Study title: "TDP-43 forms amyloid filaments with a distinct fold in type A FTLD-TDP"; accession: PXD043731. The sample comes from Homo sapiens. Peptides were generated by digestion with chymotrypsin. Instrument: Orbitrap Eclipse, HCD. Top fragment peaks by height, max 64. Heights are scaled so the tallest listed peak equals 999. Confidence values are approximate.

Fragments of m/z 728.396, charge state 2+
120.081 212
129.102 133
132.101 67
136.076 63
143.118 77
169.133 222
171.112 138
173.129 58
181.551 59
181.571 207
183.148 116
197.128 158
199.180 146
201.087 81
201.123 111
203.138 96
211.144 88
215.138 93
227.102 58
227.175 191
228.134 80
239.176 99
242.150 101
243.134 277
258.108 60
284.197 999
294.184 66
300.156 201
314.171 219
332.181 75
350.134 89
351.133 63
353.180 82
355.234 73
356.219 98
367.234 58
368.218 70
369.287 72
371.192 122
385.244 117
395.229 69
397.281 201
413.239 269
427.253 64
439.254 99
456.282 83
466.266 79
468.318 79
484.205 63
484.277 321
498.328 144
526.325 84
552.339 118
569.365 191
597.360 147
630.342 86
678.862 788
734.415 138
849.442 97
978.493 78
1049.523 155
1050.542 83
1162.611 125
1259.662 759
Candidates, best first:
1. VPPLAEDLLARDF | confident, 99%
Modifications: none | Molecular formula: C67H106N16O20 | Theoretical neutral mass: 1454.7769 Da | Explained intensity: 35% | Bonds covered: 7 of 12 | Protein's organism: Homo sapiens | Precursor neutral mass: 1454.777 Da
Fragment matches: F immonium 120.08; a2 169.13; b2 197.13; b3 294.18; internal LAE 314.17; internal DLLA 413.24; y11^2 630.34; y12^2 678.86; y6 734.42; y7 849.44; y8 978.49; y9 1049.52; y10 1162.61; y11 1259.66